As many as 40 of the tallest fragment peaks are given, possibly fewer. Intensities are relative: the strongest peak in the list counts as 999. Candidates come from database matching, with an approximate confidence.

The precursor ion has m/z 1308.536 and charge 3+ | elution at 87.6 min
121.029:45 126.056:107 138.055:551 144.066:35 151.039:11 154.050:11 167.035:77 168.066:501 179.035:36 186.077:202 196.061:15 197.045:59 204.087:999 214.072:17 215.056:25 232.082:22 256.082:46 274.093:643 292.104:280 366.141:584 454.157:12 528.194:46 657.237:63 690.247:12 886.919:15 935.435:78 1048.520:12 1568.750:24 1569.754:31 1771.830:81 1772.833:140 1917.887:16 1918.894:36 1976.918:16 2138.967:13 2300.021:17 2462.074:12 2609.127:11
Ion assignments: none made
Shortlist: unidentified
Observed mass: 3922.586 Da

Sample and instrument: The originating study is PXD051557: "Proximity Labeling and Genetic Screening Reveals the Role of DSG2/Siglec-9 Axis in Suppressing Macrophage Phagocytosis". The origin of the sample is Homo sapiens. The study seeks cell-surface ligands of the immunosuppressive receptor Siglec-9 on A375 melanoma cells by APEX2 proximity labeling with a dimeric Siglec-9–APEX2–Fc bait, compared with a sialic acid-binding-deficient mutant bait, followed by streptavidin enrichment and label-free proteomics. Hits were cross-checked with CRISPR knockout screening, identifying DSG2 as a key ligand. Conditions of this sample: strain: A375 melanoma cell line; material: cells; extract: streptavidin enrichment of biotinylated proteins. Digest: trypsin. How were the spectra acquired? On Q Exactive, using HCD.